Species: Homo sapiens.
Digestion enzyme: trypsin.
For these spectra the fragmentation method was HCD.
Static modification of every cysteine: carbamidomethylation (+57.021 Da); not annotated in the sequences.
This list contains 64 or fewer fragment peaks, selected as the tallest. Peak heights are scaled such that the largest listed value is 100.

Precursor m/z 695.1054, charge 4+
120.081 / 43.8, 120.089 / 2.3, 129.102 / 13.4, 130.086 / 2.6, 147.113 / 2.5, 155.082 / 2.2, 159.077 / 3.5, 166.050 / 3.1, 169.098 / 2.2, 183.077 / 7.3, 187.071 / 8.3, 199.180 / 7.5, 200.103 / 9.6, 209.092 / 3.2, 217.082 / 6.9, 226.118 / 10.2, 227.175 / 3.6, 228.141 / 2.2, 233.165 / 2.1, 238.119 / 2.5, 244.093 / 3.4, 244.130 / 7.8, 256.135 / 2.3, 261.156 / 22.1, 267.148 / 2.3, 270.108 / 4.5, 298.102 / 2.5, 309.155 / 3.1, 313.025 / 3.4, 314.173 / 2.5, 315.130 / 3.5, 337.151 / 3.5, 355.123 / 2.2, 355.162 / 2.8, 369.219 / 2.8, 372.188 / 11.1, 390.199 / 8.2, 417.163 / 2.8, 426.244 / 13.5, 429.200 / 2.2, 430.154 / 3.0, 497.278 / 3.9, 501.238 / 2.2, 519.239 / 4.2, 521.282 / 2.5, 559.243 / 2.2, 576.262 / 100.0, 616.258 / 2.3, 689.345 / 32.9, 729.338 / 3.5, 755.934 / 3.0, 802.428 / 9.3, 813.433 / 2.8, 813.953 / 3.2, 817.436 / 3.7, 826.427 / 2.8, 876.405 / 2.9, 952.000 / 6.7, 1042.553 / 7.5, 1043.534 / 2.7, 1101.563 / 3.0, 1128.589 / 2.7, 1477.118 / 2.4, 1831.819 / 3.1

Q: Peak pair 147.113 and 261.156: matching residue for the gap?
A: Here the gap is 114.043, a match for asparagine (N) with its residue mass of 114.043.

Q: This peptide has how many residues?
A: Residue count: 25.

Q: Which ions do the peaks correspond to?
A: 147.113 is y1, 261.156 is y2, 390.199 is y3, 519.239 is y4, 576.262 is y5, 689.345 is y6, 802.428 is y7, 1128.589 is y11, 755.934 is y14^2, 200.103 is b2, 315.130 is b3, 616.258 is b6, 729.338 is b7, 876.405 is b8, 1101.563 is b20^2, 129.102 is y1-H2O, 130.086 is y1-NH3, 244.130 is y2-NH3, 372.188 is y3-H2O, 559.243 is y5-NH3, 183.077 is b2-NH3, 298.102 is b3-NH3, 159.077 is internal AS, 169.098 is internal PA, 187.071 is internal GE, 199.180 is internal LL-CO, 217.082 is internal DT, 227.175 is internal LL, 244.093 is internal QD, 314.173 is internal AEL, 417.163 is internal DTAE, 429.200 is internal LGEE, 430.154 is internal GEEN, 120.081 is immonium F

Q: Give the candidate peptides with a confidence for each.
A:
* AQDTAELFFEDIRLPASALLGEENK (confidence 99%)

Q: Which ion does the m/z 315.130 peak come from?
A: Ion b3 is the peak at m/z 315.130: the first 3 residues (AQD), charge 1+.

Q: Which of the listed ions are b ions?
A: b2, b3, b6, b7, b8 and b20.

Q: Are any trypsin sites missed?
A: Yes; the enzyme missed 1, after R13.

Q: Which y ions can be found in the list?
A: y1, y2, y3, y4, y5, y6, y7, y11 and y14.